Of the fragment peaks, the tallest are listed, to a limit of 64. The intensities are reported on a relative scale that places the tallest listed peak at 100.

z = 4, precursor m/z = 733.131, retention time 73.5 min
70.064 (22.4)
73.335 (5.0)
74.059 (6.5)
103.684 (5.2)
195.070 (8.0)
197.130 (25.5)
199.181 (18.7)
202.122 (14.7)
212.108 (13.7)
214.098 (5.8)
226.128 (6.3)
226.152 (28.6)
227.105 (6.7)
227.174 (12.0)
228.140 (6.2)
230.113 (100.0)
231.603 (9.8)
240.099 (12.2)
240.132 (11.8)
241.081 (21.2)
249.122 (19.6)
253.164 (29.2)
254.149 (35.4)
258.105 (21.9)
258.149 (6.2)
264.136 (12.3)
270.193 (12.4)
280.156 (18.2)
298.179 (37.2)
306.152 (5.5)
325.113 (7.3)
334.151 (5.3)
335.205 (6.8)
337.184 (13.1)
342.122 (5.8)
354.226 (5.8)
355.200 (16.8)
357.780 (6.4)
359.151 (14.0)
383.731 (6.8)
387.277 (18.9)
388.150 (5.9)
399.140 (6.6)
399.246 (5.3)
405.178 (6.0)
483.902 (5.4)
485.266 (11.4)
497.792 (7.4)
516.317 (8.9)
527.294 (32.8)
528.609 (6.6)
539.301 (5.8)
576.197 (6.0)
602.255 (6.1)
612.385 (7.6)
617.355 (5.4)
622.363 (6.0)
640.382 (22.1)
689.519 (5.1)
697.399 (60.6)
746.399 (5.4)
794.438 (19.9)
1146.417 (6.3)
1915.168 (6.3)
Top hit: LREQIGPVTQEFWDNLEKETEVLR (strong)
Explained intensity: 39%
Cleavages seen: 10 of 23
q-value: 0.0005
Measured neutral mass: 2928.495 Da
Interpreted peaks:
70.064 (22.4) (imm. P)
73.335 (5.0) (?)
74.059 (6.5) (?)
103.684 (5.2) (?)
195.070 (8.0) (?)
197.130 (25.5) (?)
199.181 (18.7) (?)
202.122 (14.7) (?)
212.108 (13.7) (?)
214.098 (5.8) (?)
226.128 (6.3) (?)
226.152 (28.6) (?)
227.105 (6.7) (?)
227.174 (12.0) (?)
228.140 (6.2) (?)
230.113 (100.0) (?)
231.603 (9.8) (?)
240.099 (12.2) (?)
240.132 (11.8) (?)
241.081 (21.2) (?)
249.122 (19.6) (?)
253.164 (29.2) (b2-NH3)
254.149 (35.4) (GPV internal)
258.105 (21.9) (?)
258.149 (6.2) (?)
264.136 (12.3) (?)
270.193 (12.4) (b2)
280.156 (18.2) (?)
298.179 (37.2) (PVT internal)
306.152 (5.5) (?)
325.113 (7.3) (?)
334.151 (5.3) (?)
335.205 (6.8) (?)
337.184 (13.1) (?)
342.122 (5.8) (?)
354.226 (5.8) (?)
355.200 (16.8) (GPVT internal)
357.780 (6.4) (?)
359.151 (14.0) (?)
383.731 (6.8) (?)
387.277 (18.9) (y3)
388.150 (5.9) (?)
399.140 (6.6) (?)
399.246 (5.3) (?)
405.178 (6.0) (QEF internal)
483.902 (5.4) (?)
485.266 (11.4) (?)
497.792 (7.4) (b9(2+))
516.317 (8.9) (y4)
527.294 (32.8) (b4)
528.609 (6.6) (?)
539.301 (5.8) (?)
576.197 (6.0) (?)
602.255 (6.1) (?)
612.385 (7.6) (a5)
617.355 (5.4) (y5)
622.363 (6.0) (b5-H2O)
640.382 (22.1) (b5)
689.519 (5.1) (?)
697.399 (60.6) (b6)
746.399 (5.4) (y6)
794.438 (19.9) (b7)
1146.417 (6.3) (?)
1915.168 (6.3) (?)

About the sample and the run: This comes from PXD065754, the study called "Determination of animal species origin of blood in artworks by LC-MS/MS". Recorded for this sample: extract: tryptic peptide digest. Digestion: trypsin. What were the spectra measured on? timsTOF HT.